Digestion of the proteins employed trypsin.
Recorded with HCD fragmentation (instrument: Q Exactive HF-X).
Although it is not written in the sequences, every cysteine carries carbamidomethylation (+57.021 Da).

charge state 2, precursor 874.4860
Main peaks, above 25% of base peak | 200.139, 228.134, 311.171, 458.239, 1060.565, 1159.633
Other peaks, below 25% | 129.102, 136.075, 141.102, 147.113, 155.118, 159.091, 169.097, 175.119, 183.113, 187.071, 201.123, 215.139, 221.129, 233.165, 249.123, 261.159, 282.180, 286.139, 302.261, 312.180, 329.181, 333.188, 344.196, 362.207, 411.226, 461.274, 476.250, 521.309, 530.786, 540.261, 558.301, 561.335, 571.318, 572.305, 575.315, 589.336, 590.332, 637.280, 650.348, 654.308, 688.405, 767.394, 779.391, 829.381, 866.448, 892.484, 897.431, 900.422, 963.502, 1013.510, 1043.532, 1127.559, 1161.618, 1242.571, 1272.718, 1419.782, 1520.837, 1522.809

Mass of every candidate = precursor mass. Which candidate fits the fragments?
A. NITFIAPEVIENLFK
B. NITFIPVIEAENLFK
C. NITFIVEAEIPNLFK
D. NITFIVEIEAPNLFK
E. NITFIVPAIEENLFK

Choice E, NITFIVPAIEENLFK.

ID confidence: 0.99
What each peak is: 147.113 -> y1 | 521.309 -> y4 | 650.348 -> y5 | 779.391 -> y6 | 892.484 -> y7 | 963.502 -> y8 | 1060.565 -> y9 | 530.786 -> y9++ | 1159.633 -> y10 | 1272.718 -> y11 | 1419.782 -> y12 | 1520.837 -> y13 | 228.134 -> b2 | 329.181 -> b3 | 476.250 -> b4 | 589.336 -> b5 | 688.405 -> b6 | 129.102 -> y1-H2O | 1043.532 -> y9-NH3 | 311.171 -> b3-H2O | 458.239 -> b4-H2O | 571.318 -> b5-H2O | 572.305 -> b5-NH3 | 200.139 -> a2 | 561.335 -> a5 | 141.102 -> int PA-CO | 169.097 -> int PA | 215.139 -> int IT | 221.129 -> int TF-CO | 233.165 -> int FI-CO | 249.123 -> int TF | 261.159 -> int FI | 282.180 -> int PAI | 344.196 -> int ITF-H2O | 362.207 -> int ITF | 411.226 -> int PAIE | 461.274 -> int TFIV | 654.308 -> int PAIEEN